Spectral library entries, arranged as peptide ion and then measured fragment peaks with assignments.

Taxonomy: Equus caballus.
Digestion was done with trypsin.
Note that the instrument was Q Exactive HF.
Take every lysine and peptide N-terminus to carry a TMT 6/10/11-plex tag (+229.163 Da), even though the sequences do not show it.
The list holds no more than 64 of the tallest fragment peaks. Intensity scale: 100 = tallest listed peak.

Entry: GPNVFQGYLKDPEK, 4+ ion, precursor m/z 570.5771
110.072 10
112.076 2
120.081 100 immonium F
136.076 17 immonium Y
140.070 3
165.102 3
171.113 3
175.119 6
176.160 3
177.102 2
188.159 2
199.108 3
230.170 43 cleaved tag
233.165 19
248.181 6
261.159 14
276.134 3 int(FQ)
287.191 7 b1
313.243 2
318.181 15
330.270 2
338.215 6
343.254 3
365.238 7
376.275 36 y1
386.259 3
400.275 3
437.254 2
440.269 2
443.282 2
443.317 3
457.296 3
470.292 7 a3
473.292 5 int(KD)
473.328 7
477.323 9
489.359 6
498.287 47 b3
505.318 4 y2
537.831 7 y5^2
543.345 2
546.347 3
578.371 7
581.864 4
586.376 5 int(LKD)
594.374 8 y6^2
597.355 42 b4
602.371 35 y3
612.318 3
637.830 4
675.423 34
675.903 3 y7^2
704.415 16 y8^2
716.429 3 a5
717.394 3 y4
725.400 3
744.423 7 b5
759.933 6 y9-NH3^2
768.444 5 y9^2
806.461 8
879.514 4
917.486 3
929.503 4 b7
934.519 3
ID confidence: almost certain, 99%